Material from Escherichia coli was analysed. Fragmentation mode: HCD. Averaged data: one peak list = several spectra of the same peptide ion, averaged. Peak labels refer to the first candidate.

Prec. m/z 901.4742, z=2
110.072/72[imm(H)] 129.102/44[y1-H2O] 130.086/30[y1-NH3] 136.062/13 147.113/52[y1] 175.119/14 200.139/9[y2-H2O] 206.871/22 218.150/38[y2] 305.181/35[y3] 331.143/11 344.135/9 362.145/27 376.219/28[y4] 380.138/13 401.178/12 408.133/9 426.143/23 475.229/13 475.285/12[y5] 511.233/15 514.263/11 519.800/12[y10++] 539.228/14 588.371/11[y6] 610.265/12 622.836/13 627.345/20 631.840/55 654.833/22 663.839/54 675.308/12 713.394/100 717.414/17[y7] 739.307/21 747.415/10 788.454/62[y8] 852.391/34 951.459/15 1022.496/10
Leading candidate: M[Oxidation]RKNMSHLAELVASAK [likely]; or MRKNM[Oxidation]SHLAELVASAK [long shot]